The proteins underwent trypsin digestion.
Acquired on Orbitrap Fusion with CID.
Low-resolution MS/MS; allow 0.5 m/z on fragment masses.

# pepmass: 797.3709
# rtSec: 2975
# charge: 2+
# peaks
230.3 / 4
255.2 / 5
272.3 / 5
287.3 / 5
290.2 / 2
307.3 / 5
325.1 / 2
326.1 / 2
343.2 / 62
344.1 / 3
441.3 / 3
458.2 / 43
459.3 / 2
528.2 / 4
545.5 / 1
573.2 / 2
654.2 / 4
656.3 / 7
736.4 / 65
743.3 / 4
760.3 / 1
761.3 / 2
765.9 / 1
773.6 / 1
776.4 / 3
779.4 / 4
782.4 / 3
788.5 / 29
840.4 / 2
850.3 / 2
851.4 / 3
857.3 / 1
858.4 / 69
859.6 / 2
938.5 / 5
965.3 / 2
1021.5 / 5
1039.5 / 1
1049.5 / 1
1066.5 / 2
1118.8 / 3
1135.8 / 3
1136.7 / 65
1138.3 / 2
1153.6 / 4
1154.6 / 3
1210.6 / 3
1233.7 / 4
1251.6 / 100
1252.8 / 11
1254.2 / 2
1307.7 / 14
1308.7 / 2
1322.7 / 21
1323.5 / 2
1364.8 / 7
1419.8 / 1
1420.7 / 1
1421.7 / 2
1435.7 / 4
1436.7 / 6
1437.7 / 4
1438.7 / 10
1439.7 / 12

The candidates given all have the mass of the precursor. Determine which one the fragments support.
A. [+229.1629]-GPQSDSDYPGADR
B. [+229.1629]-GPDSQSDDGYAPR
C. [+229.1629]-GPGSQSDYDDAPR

C fits best.

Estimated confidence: 99%
Matched peaks: 272.3: y2 +PR, 343.2: y3 +A, 458.2: y4 +D, 573.2: y5 +D, 736.4: y6 +Y, 851.4: y7 +D, 938.5: y8 +S, 1153.6: y10 +SQ, 1210.6: y11 +G, 1307.7: y12 +P, 287.3: b1 +[+229.1629]-G, 528.2: b4 +PGS, 656.3: b5 +Q, 743.3: b6 +S, 858.4: b7 +D, 1021.5: b8 +Y, 1136.7: b9 +D, 1251.6: b10 +D, 1322.7: b11 +A, 1419.8: b12 +P, 255.2: y2-NH3, 1233.7: b10-H2O, 788.5: precursor-H2O++, 459.3: y4 M+1, 1154.6: y10 M+1, 1252.8: b10 M+1, 1308.7: y12 M+1, 1323.5: b11 M+1, 1420.7: b12 M+1